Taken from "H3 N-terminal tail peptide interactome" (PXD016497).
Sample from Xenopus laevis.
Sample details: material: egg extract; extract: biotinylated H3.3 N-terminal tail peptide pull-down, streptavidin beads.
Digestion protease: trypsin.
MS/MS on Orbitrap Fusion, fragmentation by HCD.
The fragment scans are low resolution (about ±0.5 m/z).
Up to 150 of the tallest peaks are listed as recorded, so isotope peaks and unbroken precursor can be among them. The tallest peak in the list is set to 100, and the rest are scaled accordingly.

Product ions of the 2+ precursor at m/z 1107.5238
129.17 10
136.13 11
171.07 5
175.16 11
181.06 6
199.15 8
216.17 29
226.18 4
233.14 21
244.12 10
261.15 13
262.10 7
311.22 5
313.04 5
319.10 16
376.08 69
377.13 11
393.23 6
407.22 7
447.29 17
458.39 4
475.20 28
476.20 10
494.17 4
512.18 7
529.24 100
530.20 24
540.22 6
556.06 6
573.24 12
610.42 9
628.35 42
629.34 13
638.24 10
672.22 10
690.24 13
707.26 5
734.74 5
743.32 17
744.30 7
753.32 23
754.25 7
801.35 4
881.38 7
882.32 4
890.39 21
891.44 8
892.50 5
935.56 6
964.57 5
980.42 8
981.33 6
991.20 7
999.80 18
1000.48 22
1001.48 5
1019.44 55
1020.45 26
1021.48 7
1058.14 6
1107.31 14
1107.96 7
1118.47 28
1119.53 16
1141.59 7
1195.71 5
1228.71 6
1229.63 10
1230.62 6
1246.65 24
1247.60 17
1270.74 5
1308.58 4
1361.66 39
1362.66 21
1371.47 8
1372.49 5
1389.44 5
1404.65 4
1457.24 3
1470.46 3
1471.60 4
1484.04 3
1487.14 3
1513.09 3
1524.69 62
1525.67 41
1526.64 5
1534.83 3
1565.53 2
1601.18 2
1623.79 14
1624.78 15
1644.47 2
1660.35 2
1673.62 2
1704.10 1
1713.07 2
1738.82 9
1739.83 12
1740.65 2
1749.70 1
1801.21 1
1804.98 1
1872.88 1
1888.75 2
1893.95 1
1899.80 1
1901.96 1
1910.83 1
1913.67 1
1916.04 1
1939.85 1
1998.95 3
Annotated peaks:
y1 +R: 175.16
y2 +S: 262.10
y3 +G: 319.10
y5 +PI: 529.24
y6 +V: 628.35
y7 +D: 743.32
y8 +F: 890.39
y9 +E: 1019.44
y10 +V: 1118.47
y11 +Q: 1246.65
y12 +D: 1361.66
y13 +Y: 1524.69
y14 +V: 1623.79
y15 +D: 1738.82
y17 +PY: 1998.95
y17++: 999.80
b2 +SQ: 216.17
b3 +P: 313.04
b6 +YDV: 690.24
b12: 1471.60
y2-H2O: 244.12
y5-NH3: 512.18
y11-H2O: 1228.71
y11-NH3: 1229.63
b2-NH3: 199.15
b5-H2O: 573.24
b6-H2O: 672.22
Y immonium: 136.13
y5 iso1: 530.20
y6 iso1: 629.34
y7 iso1: 744.30
y8 iso1: 891.44
y9 iso1: 1020.45
y10 iso1: 1119.53
y11-NH3 iso1: 1230.62
y11 iso1: 1247.60
y12 iso1: 1362.66
y13 iso1: 1525.67
y14 iso1: 1624.78
y15 iso1: 1739.83
Plausible peptides:
- SQPYDVYDQVEFDVPIGSR (very strong)
Elemental formula: C99H144N24O34
Monoisotopic mass: 2213.0277 Da
Matched intensity: 61%
Backbone bonds with an ion: 16 of 18
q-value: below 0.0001